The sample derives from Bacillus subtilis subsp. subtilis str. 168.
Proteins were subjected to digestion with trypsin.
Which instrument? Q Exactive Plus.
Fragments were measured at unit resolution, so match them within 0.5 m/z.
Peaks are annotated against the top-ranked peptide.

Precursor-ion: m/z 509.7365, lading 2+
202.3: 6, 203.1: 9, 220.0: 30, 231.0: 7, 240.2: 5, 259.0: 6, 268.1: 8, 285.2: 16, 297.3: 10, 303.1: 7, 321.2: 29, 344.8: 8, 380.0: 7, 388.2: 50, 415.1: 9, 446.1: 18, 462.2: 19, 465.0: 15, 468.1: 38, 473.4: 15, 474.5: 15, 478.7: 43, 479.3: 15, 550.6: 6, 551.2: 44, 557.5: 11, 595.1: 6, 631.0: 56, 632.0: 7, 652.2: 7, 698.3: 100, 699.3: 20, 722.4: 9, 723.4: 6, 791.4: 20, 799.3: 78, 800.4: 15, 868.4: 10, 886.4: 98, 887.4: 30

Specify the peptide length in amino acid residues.
Number of residues: 8.

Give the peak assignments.
203.1 y2-NH3; 220.0 y2; 303.1 y3-H2O; 321.2 y3; 388.2 b3; 468.1 y4; 551.2 b4; 631.0 y5; 632.0 y5 isotope; 698.3 b5; 699.3 b5 isotope; 791.4 y6; 799.3 b6; 800.4 b6 isotope; 868.4 b7-H2O; 886.4 b7; 887.4 b7 isotope

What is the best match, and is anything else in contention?
KVC(cam)YFTSN (prob. 99%)

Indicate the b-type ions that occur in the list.
b3, b4, b5, b6 and b7.